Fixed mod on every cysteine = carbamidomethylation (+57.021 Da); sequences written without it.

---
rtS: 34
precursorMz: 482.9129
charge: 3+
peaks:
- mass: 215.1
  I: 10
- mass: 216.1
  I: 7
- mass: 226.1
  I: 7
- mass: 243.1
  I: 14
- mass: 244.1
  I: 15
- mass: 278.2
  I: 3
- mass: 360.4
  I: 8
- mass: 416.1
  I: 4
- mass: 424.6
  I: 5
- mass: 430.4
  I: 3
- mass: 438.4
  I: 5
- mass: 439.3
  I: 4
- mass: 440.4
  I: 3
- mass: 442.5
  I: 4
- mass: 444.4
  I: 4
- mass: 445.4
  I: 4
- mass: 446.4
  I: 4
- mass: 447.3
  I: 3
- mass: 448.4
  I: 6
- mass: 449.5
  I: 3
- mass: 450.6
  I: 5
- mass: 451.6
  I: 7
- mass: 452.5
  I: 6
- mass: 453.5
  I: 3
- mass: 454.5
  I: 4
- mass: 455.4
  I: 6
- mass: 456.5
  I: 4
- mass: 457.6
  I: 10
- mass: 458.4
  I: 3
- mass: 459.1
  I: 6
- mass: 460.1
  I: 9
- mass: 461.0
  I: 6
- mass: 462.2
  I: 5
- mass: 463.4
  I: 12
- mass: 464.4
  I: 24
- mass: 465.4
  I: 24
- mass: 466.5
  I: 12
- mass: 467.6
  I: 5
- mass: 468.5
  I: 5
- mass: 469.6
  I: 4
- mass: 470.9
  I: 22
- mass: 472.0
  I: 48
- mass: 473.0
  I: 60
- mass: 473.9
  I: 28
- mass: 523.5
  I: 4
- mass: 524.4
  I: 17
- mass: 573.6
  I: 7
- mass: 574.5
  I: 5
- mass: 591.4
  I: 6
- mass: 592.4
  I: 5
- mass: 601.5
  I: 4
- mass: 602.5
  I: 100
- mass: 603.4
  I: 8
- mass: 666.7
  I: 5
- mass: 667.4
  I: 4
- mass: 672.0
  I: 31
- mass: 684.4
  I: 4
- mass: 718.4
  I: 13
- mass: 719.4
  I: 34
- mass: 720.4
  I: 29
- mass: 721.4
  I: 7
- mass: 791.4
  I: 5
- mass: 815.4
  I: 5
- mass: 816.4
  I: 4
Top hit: NEGVQAEVYGRPK
Probability correct: 99%
Also possible: n/a
PTMs: none; Elemental formula: C62H99N19O21; Calculated monoisotopic mass: 1445.7263 Da; Cleavages seen: 2 of 12; Measured neutral mass: 1445.717 Da
Ions assigned:
mz,ion
602.5,y11++ or b11++
719.4,y6
524.4,y9++ or b10++
244.1,y2 or b2
460.1,y8++

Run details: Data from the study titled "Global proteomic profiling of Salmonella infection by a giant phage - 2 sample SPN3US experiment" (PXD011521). Peptides were generated by digestion with trypsin. For these measurements the instrument was LTQ Orbitrap Velos. Low-resolution MS/MS; allow 0.5 m/z on fragment masses.